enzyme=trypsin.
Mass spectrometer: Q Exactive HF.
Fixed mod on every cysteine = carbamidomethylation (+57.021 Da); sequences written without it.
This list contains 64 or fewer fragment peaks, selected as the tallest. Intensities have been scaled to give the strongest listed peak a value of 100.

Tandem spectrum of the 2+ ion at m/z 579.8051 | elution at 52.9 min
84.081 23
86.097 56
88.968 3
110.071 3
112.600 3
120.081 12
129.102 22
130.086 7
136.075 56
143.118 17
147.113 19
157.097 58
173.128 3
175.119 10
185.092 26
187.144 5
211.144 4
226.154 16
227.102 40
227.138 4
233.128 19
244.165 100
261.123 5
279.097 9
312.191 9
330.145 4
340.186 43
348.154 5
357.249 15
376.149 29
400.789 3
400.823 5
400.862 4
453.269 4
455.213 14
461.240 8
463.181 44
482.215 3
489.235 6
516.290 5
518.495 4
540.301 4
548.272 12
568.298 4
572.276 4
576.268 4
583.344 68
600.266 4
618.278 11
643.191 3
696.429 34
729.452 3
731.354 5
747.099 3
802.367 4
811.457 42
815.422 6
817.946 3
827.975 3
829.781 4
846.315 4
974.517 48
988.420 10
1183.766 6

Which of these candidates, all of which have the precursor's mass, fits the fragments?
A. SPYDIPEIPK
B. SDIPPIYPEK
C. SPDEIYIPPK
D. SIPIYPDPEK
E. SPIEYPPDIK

It's A: SPYDIPEIPK.

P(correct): 0.99
Ion assignments: immonium K-NH3 = 84.081, immonium L/I = 86.097, y1-H2O = 129.102, y1-NH3 = 130.086, immonium Y = 136.075, y1 = 147.113, a2 = 157.097, b2 = 185.092, internal IP = 211.144, y2-H2O = 226.154, internal PE = 227.102, y2-NH3 = 227.138, internal PY-CO = 233.128, y2 = 244.165, internal PY = 261.123, internal YD = 279.097, b3-H2O = 330.145, internal IPE = 340.186, b3 = 348.154, y3 = 357.249, internal PYD = 376.149, internal IPEI = 453.269, internal DIPE = 455.213, b4 = 463.181, internal PYDI = 489.235, a5 = 548.272, b5 = 576.268, y5 = 583.344, y6 = 696.429, b7 = 802.367, y7 = 811.457, y8 = 974.517